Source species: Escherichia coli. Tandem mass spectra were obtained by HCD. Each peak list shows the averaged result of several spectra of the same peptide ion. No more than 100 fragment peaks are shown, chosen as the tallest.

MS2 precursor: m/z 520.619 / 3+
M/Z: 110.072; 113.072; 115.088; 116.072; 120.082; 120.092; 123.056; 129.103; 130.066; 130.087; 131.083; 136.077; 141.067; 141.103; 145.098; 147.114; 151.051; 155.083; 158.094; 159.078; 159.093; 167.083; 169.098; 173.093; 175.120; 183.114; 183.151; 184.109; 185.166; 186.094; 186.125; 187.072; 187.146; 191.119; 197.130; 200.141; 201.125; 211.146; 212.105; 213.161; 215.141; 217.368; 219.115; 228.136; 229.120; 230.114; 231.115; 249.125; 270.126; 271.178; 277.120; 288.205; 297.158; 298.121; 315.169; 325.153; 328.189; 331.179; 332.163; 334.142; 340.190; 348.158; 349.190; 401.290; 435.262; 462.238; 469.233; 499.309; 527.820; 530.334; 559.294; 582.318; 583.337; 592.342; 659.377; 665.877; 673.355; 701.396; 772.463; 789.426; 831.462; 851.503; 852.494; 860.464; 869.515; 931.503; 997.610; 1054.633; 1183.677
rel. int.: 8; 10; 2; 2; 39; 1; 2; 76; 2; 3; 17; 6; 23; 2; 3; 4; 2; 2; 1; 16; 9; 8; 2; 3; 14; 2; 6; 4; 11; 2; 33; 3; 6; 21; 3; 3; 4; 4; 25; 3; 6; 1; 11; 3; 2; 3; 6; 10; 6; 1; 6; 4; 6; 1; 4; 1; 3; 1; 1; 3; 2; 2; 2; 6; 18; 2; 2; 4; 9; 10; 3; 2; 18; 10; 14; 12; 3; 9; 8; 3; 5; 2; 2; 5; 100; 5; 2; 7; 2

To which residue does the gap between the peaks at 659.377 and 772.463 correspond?
Gap 113.086: leucine or isoleucine (L/I), residue mass 113.084.

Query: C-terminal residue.
The residue is arginine (R).

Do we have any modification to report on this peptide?
None to report.

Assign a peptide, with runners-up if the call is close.
GTAFEGKPLEEIIR
Estimated probability: 99%
Not ruled out: none close

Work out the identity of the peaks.
mz,ion
120.08,immonium F
131.08,a2
141.07,b2-H2O
145.10,internal TA-CO
155.08,internal TA-H2O
158.09,y1-NH3
159.08,b2
173.09,internal TA
175.12,y1
183.15,internal PL-CO
186.13,internal GK
187.07,internal EG
191.12,internal AF-CO
211.15,internal PL
212.11,b3-H2O
219.12,internal AF
230.11,b3
249.13,internal FE-CO
271.18,y2-NH3
277.12,internal FE
288.21,y2
297.16,internal EGK-H2O
315.17,internal EGK
334.14,internal FEG
340.19,internal PLE
348.16,internal AFE
401.29,y3
435.26,y7++
462.24,internal FEGK
469.23,internal PLEE
499.31,y8++
527.82,y9++
530.33,y4
582.32,internal PLEEI
583.34,y10-H2O++
592.34,y10++
659.38,y5
665.88,y11++
701.40,y12++
772.46,y6
851.50,y7-H2O
852.49,y7-NH3
869.52,y7
997.61,y8
1054.63,y9
1183.68,y10